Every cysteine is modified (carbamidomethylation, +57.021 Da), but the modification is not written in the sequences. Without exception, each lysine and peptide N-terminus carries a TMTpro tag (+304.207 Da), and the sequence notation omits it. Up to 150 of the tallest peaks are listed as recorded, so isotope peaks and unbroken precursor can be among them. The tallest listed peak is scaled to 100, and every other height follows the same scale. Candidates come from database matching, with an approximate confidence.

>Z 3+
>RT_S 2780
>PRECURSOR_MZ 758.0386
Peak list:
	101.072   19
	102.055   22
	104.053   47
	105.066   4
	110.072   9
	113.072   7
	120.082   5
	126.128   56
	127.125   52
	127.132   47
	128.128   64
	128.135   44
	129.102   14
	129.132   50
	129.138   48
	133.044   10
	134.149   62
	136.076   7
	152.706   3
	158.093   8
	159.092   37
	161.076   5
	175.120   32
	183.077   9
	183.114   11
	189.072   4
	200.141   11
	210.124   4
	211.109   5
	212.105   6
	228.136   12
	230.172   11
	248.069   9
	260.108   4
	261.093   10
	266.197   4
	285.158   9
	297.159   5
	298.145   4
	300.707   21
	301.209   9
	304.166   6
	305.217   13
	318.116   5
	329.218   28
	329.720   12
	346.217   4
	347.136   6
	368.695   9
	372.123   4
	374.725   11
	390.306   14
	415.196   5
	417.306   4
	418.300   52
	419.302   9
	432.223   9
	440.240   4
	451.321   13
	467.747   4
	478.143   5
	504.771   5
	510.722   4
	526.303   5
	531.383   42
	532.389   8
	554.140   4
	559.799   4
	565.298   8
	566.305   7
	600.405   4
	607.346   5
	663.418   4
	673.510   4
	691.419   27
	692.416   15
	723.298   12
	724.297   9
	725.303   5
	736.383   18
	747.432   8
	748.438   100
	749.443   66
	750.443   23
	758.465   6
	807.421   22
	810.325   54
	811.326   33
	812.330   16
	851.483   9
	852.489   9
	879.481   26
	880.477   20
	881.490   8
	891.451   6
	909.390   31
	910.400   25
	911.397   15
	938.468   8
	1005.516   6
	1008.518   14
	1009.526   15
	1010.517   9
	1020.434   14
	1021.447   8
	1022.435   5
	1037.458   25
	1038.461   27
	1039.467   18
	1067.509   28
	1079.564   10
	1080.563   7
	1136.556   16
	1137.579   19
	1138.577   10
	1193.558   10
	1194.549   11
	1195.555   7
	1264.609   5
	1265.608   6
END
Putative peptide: LLCGMEAGVQVSCMQER (near certain)
PTMs: only the fixed ones
Error: +5.9 ppm
Bonds covered: 14 of 16
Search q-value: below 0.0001
Order not fixed by the main ion series: G8-V9, C13-M14
Peak assignments: imm. Q at 101.072 | imm. E at 102.055 | imm. M at 104.053 | tag reporter at 126.128 | tag reporter at 127.125 | tag reporter at 127.132 | tag reporter at 128.128 | tag reporter at 128.135 | tag reporter at 129.132 | tag reporter at 129.138 | imm. C(cam) at 133.044 | tag reporter at 134.149 | y1-NH3 at 158.093 | int(GM-CO) at 161.076 | y1 at 175.120 | int(GM) at 189.072 | int(VQ-CO) at 200.141 | int(VQ) at 228.136 | int(SC) at 248.069 | int(MQ) at 260.108 | int(ME) at 261.093 | int(GVQ) at 285.158 | y2 at 304.166 | intact tag at 305.217 | int(GME) at 318.116 | a1 at 390.306 | y3-NH3 at 415.196 | b1 at 418.300 | b1 13C at 419.302 | y3 at 432.223 | int(CGME) at 478.143 | y8-NH3 2+ at 510.722 | b2 at 531.383 | b2 13C at 532.389 | a3 at 663.418 | b3 at 691.419 | b3 13C at 692.416 | y5 at 723.298 | y5 13C at 724.297 | y5 13C2 at 725.303 | b4 at 748.438 | b4 13C at 749.443 | b4 13C2 at 750.443 | y6 at 810.325 | y6 13C at 811.326 | y6 13C2 at 812.330 | a5 at 851.483 | a5 13C at 852.489 | b5 at 879.481 | b5 13C at 880.477 | y7 at 909.390 | y7 13C at 910.400 | y7 13C2 at 911.397 | b6 at 1008.518 | b6 13C at 1009.526 | y8-NH3 at 1020.434 | y8 at 1037.458 | y8 13C at 1038.461 | y8 13C2 at 1039.467 | b7 at 1079.564 | b7 13C at 1080.563 | precursor 2+ at 1136.556 | y10 at 1193.558 | y11 at 1264.609 | y11 13C at 1265.608

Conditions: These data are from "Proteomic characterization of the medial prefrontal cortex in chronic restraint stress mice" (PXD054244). The specimen is from Mus musculus. Recorded for this sample: material: medial prefrontal cortex. The protease used was trypsin. Acquisition was done on Orbitrap Fusion Lumos.